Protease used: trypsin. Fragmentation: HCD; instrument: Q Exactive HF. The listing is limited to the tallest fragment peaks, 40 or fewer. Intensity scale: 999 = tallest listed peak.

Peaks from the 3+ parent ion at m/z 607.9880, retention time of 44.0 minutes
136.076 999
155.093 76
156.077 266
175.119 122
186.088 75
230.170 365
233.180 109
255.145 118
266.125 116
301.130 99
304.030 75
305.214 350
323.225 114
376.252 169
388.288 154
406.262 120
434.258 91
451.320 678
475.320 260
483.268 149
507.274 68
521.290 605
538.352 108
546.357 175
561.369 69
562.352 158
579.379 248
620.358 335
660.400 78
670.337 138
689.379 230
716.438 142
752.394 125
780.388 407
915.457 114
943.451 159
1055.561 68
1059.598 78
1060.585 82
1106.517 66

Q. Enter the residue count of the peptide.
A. Its length is 9 residues.

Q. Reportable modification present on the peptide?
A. Yes - a TMTpro tag on the N-terminus, carbamidomethylation on C4 and a TMTpro tag on K9.

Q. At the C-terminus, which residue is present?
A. K, that is, lysine.

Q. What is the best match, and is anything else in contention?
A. (tmtpro)-TDVC(cam)YYHQK(tmtpro) (almost certain)

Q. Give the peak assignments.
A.
m/z 136.076: Y immonium
m/z 451.320: y1+
m/z 521.290: b2+
m/z 780.388: b4+
m/z 305.214: cleaved tag
m/z 620.358: b3+
m/z 579.379: y2+
m/z 943.451: b5+
m/z 562.352: y2-NH3+
m/z 716.438: y3+
m/z 752.394: a4+
m/z 406.262: b1+
m/z 266.125: internal HQ
m/z 915.457: a5+
m/z 301.130: internal YH
m/z 561.369: y2-H2O+
m/z 1106.517: b6+

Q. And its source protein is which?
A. Beta-galactoside alpha-2,6-sialyltransferase 1 (St6gal1, P13721), residues 347 to 355.

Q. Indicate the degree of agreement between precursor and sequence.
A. m/z calculated: 607.9865. Resulting error: +2.5 ppm.